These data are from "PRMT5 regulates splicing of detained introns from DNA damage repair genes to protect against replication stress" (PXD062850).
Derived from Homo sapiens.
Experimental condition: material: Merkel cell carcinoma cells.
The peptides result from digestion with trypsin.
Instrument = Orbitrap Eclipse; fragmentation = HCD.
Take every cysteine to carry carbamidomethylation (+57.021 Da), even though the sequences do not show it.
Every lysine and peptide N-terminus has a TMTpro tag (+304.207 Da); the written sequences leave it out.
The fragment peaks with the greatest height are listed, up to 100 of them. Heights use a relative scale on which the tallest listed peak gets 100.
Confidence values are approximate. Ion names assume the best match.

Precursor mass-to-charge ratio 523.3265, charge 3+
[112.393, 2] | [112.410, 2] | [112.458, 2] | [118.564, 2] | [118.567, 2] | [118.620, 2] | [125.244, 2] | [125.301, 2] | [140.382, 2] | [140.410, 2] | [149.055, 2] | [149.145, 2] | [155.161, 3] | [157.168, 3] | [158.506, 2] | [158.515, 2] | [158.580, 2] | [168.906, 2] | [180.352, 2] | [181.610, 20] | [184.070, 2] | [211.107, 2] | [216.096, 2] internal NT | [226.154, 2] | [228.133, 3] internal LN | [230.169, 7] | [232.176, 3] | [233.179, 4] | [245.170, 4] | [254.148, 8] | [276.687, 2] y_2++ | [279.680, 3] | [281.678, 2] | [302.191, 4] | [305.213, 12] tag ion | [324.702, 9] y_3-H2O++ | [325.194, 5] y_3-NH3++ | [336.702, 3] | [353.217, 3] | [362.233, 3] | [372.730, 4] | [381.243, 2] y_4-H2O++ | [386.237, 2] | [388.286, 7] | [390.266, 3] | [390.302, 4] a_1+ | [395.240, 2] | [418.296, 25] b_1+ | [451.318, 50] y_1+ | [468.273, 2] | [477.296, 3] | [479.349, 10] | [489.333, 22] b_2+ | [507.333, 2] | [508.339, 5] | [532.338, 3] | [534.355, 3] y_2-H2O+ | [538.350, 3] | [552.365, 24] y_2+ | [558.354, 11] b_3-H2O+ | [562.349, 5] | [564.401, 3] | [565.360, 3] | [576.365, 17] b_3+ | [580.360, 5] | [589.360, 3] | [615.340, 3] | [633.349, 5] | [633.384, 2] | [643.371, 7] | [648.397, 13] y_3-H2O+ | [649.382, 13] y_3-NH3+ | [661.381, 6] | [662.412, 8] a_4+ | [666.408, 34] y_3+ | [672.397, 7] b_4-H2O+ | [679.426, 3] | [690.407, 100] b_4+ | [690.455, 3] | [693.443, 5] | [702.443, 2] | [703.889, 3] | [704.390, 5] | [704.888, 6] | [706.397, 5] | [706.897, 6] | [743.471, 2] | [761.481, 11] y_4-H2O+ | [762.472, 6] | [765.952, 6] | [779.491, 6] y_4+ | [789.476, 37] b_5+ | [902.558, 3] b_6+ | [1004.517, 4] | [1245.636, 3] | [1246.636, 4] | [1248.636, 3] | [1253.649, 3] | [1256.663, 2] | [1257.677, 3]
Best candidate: IASNVLNTK
Match probability: 0.99
Other contenders: -
Mods: only the fixed ones
Elemental formula: C57[13C]14H124N14[15N]4O20
Monoisotopic mass: 1566.9590 Da
Error: -0.9 ppm
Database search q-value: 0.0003
Source protein: General transcription factor 3C polypeptide 1 (GTF3C1, Q12789)
Position in protein: 1278-1286
Order not fixed by the main ion series: none